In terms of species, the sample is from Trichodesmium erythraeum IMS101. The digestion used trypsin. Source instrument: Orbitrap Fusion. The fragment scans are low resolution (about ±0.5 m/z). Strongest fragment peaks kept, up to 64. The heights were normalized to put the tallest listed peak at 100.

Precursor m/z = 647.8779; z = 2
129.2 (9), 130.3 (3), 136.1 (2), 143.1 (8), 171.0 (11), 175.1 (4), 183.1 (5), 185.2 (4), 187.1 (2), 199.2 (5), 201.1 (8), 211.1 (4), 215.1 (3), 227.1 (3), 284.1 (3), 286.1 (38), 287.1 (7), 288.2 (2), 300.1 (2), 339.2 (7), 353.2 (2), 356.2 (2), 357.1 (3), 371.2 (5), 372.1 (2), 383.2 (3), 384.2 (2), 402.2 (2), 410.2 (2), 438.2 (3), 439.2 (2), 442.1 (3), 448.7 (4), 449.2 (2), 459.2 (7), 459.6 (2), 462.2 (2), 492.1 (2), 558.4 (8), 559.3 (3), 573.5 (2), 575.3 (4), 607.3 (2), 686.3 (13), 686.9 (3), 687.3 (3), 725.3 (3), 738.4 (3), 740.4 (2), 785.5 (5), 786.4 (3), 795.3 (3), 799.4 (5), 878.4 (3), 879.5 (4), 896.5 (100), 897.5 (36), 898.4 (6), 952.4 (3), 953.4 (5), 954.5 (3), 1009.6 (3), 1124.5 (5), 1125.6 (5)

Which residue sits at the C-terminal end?
Arginine, written R.

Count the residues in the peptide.
Peptide length = 13 residues.

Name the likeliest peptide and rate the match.
AVDIPIQVGGGLR
Confidence: 99%
Other contenders: none

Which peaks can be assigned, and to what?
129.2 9 ?
130.3 3 ?
136.1 2 ?
143.1 8 a2
171.0 11 b2
175.1 4 y1
183.1 5 ?
185.2 4 ?
187.1 2 ?
199.2 5 ?
201.1 8 ?
211.1 4 ?
215.1 3 ?
227.1 3 ?
284.1 3 ?
286.1 38 b3
287.1 7 ?
288.2 2 y2
300.1 2 ?
339.2 7 ?
353.2 2 ?
356.2 2 ?
357.1 3 ?
371.2 5 a4
372.1 2 ?
383.2 3 ?
384.2 2 ?
402.2 2 y4
410.2 2 ?
438.2 3 ?
439.2 2 ?
442.1 3 ?
448.7 4 y9^2
449.2 2 ?
459.2 7 y5
459.6 2 ?
462.2 2 ?
492.1 2 ?
558.4 8 ?
559.3 3 ?
573.5 2 ?
575.3 4 ?
607.3 2 ?
686.3 13 y7
686.9 3 ?
687.3 3 ?
725.3 3 ?
738.4 3 ?
740.4 2 ?
785.5 5 ?
786.4 3 ?
795.3 3 ?
799.4 5 y8
878.4 3 ?
879.5 4 y9-17
896.5 100 y9
897.5 36 y9 M+1
898.4 6 ?
952.4 3 ?
953.4 5 ?
954.5 3 ?
1009.6 3 y10
1124.5 5 y11
1125.6 5 ?

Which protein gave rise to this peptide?
1-(5-phosphoribosyl)-5-[(5-phosphoribosylamino)methylideneamino] imidazole-4-carboxamide isomerase (hisA, Q10Y87), residues 72 to 84.

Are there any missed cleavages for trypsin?
No missed sites.

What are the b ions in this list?
b2 and b3.